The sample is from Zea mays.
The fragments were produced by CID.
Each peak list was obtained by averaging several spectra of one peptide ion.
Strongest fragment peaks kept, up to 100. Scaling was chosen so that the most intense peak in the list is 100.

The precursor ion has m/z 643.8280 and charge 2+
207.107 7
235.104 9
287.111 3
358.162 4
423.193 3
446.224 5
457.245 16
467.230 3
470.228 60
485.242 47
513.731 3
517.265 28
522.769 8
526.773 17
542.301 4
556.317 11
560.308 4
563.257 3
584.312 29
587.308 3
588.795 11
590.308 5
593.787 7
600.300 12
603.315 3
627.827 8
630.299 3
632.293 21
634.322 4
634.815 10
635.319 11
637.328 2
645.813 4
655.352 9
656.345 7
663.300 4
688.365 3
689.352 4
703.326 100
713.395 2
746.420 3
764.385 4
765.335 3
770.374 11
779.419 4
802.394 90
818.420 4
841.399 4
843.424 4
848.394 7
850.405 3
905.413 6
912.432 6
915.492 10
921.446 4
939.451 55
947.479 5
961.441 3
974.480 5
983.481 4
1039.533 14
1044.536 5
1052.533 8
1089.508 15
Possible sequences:
1. SFIHVADAAAER 99%
Modifications: none
Monoisotopic mass: 1285.6415 Da
Explained intensity: 77%
Backbone bonds with an ion: 10 of 11
Taxon: Zea mays
Fragment matches: a2 = 207.107; b2 = 235.104; y3-NH3 = 358.162; internal HVAD = 423.193; y4 = 446.224; a4 = 457.245; b4-H2O = 467.230; y9(2+) = 470.228; b4 = 485.242; y5 = 517.265; y10(2+) = 526.773; a5 = 556.317; b5 = 584.312; y11(2+) = 600.300; y6 = 632.293; prec-H2O(2+) = 634.815; prec-H2O(2+) M+1 = 635.319; b6-H2O = 637.328; b6 = 655.352; b6 M+1 = 656.345; y7 = 703.326; b7 = 770.374; y8 = 802.394; b8 = 841.399; b9 = 912.432; y9-H2O = 921.446; y9 = 939.451; b10 = 983.481; y10 = 1052.533